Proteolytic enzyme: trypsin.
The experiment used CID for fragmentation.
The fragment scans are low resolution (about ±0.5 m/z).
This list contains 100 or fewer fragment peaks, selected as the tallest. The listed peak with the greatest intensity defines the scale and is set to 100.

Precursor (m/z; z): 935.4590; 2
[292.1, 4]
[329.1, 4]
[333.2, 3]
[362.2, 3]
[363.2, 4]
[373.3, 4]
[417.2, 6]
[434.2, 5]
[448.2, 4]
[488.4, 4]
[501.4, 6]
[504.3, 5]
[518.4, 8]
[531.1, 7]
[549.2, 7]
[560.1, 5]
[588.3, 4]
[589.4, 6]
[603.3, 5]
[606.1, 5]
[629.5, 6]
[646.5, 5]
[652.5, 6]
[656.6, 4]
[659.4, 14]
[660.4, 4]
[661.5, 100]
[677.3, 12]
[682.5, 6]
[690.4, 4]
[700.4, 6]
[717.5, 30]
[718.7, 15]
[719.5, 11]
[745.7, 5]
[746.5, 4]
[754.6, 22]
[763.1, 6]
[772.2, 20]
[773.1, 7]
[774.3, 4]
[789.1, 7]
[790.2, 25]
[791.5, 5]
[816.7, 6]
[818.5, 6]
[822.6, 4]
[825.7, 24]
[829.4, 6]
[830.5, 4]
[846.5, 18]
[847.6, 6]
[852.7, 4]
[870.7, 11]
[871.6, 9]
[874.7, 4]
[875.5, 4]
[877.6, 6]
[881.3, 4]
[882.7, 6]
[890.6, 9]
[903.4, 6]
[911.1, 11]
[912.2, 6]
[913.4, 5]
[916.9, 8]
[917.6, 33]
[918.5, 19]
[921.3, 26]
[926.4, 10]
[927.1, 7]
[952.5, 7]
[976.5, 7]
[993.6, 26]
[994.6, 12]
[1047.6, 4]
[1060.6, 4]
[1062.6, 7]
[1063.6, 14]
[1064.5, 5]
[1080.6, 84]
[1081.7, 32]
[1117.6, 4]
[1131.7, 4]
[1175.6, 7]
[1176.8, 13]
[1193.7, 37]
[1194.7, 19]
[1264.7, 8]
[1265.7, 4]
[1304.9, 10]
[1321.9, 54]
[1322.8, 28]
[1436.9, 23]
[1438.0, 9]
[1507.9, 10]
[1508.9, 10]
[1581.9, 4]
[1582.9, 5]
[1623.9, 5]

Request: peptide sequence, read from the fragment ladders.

The neutral mass calculated from the precursor m/z 935.4590 and charge 2+ is 1868.903 Da.

Starting from water plus a proton (19.018), the y series reads from the C-terminus:
y? 362.2: +343.2 = a stretch of undetermined residues
y? 518.4: +156.2 = R
y? 646.5: +128.1 = K/Q
y? 717.5: +71.0 = A
y? 846.5: +129.0 = E
y? 993.6: +147.1 = F
y? 1080.6: +87.0 = S
y? 1193.7: +113.1 = L/I
y? 1264.7: +71.0 = A
y? 1321.9: +57.2 = G
y? 1436.9: +115.0 = D
y? 1507.9: +71.0 = A
From the final y ion to the full peptide (MH+): 362.0 = a stretch of undetermined residues

b ladder, starting at 1.007 for a proton, read from the N-terminus:
b? 292.1: +291.1 = a gap (could be C(+57.02) + M, or K/Q + Y, in either order)
b? 363.2: +71.1 = A
b? 434.2: +71.0 = A
b? 677.3: +243.1 = a gap (could be D + K/Q, or E + N, or G + W, or R + S, in either order)
b? 877.6: +200.3 = a gap (could be A + E, or L/I + S, or T + V, in either order)
b? 1508.9: +631.3 = a stretch of undetermined residues
MH+ - H2O - last b ion: 343.0 = a stretch of undetermined residues

Combined: <gap 291.1>AADGALSFEA(K/Q)R<gap 343.2>. These steps give only the mass of each gap. L stands for leucine or isoleucine, which have the same mass.

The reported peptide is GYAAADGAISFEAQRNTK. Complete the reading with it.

- GYA: calculated 291.122, observed 291.1
- NTK: calculated 343.186, observed 343.2
Total: 1868.902 Da calculated, 1868.903 Da from the precursor.

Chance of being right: 0.99
Peaks accounted for:
| m/z | ion |
|---|---|
| 362.2 | y3 |
| 518.4 | y4 |
| 646.5 | y5 |
| 717.5 | y6 |
| 846.5 | y7 |
| 993.6 | y8 |
| 1080.6 | y9 |
| 1193.7 | y10 |
| 1264.7 | y11 |
| 1321.9 | y12 |
| 661.5 | y12^2+ |
| 1436.9 | y13 |
| 1507.9 | y14 |
| 754.6 | y14^2+ |
| 790.2 | y15^2+ |
| 825.7 | y16^2+ |
| 292.1 | b3 |
| 363.2 | b4 |
| 434.2 | b5 |
| 677.3 | b8 |
| 877.6 | b10 |
| 1508.9 | b15 |
| 501.4 | y4-17 |
| 700.4 | y6-17 |
| 829.4 | y7-17 |
| 976.5 | y8-17 |
| 1062.6 | y9-18 |
| 1063.6 | y9-17 |
| 1176.8 | y10-17 |
| 588.3 | b7-18 |
| 659.4 | b8-18 |
| 926.4 | precursor-18^2+ |
| 660.4 | b8-18 isotope |
| 847.6 | y7 isotope |
| 994.6 | y8 isotope |
| 1064.5 | y9-17 isotope |
| 1081.7 | y9 isotope |
| 1194.7 | y10 isotope |
| 1265.7 | y11 isotope |
| 1322.8 | y12 isotope |
| 1438.0 | y13 isotope |